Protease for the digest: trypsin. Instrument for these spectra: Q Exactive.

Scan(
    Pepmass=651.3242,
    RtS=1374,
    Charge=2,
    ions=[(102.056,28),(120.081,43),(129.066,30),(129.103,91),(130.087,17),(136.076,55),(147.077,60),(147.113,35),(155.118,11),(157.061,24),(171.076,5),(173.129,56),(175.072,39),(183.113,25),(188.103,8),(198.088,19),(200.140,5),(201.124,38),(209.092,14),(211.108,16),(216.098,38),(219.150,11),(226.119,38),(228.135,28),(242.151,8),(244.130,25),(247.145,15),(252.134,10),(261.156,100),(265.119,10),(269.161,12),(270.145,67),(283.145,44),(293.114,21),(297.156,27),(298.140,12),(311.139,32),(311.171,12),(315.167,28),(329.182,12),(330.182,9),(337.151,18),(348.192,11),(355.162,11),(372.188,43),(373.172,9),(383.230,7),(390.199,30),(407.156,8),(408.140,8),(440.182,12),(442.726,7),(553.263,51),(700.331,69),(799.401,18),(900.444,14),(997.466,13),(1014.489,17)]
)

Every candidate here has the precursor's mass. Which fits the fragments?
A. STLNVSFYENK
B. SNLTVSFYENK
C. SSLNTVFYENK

Final answer: C, SSLNTVFYENK. Ion matches (b and y): 5 for A, 6 for B and 9 for C.

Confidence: near certain
Annotated peaks:
147.11  y1
261.16  y2
390.20  y3
553.26  y4
700.33  y5
799.40  y6
900.44  y7
1014.49  y8
175.07  b2
129.10  y1-H2O
130.09  y1-NH3
244.13  y2-NH3
372.19  y3-H2O
373.17  y3-NH3
997.47  y8-NH3
157.06  b2-H2O
270.15  b3-H2O
147.08  a2
173.13  internal SL-CO
183.11  internal SL-H2O
188.10  internal NT-CO
198.09  internal NT-H2O
200.14  internal LN-CO
201.12  internal SL
216.10  internal NT
219.15  internal VF-CO
228.14  internal LN
247.15  internal VF
265.12  internal YE-CO
283.15  internal FY-CO
293.11  internal YE
297.16  internal SLN-H2O
311.14  internal FY
311.17  internal LNT-H2O
315.17  internal SLN
329.18  internal LNT
330.18  internal TVF-H2O
348.19  internal TVF
407.16  internal YEN
440.18  internal FYE
102.06  Imm-E
120.08  Imm-F
136.08  Imm-Y